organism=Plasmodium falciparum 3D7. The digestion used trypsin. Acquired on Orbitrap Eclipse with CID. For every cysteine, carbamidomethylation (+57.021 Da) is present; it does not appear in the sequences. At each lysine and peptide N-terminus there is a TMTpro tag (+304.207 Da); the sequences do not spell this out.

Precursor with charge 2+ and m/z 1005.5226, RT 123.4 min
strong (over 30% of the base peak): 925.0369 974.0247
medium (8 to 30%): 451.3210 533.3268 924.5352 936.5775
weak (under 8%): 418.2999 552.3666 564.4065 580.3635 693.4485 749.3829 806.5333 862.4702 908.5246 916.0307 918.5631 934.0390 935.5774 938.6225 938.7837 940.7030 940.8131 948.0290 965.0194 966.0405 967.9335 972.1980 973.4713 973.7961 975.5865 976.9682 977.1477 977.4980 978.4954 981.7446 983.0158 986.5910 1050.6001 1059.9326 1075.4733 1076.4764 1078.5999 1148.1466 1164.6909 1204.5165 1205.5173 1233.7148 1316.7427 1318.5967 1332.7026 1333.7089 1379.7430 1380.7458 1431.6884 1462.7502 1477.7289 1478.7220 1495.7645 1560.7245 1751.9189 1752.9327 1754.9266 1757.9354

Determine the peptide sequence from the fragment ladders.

Since the precursor at m/z 1005.5226 has charge 2+, its neutral mass is 2009.031 Da.

y ions in order from the C-terminus, measured from water plus a proton (19.018):
y1 451.3210: +432.3032 = K(+304.21)
y2 580.3635: +129.0425 = E
y3 693.4485: +113.0850 = L/I
y4 806.5333: +113.0848 = L/I
y5 935.5774: +129.0441 = E
y6 1050.6001: +115.0227 = D
y? 1477.7289: +427.1288 = a gap that this step does not resolve
Remaining mass between the last y ion and MH+: 532.31 = perhaps D + L/I, or E + V, or M + P, or N + N, after taking off the terminal +304.21 (order unknown)

b ladder as read from the N-terminus, with a proton (1.007) as the base:
b1 418.2999: +417.2926 = L/I with the terminal +304.21
b2 533.3268: +115.0269 = D
b? 1075.4733: +542.1465 = a gap that this step does not resolve
b? 1204.5165: +129.0432 = E

Combined: LD[427.1288 Da]DELLEK. These steps give only the mass of each gap. L stands for leucine or isoleucine, which have the same mass.

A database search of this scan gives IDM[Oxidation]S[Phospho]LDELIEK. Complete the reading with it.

427.1288 = M[Oxidation]S[Phospho]L (calculated 427.118)
Total: 2009.029 Da calculated, 2009.031 Da from the precursor.

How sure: confident, 99%
Assignments: b1 418.30 | y1 451.32 | b2 533.33 | y2 580.36 | y3 693.45 | b4-H3PO4 749.38 | y4 806.53 | b5-H3PO4 862.47 | y5 935.58 | b6-H3PO4 977.50 | y6 1050.60 | b6 1075.47 | b7 1204.52 | b7 M+1 1205.52 | b9-H3PO4 1332.70 | y9-H3PO4 1379.74 | y9 1477.73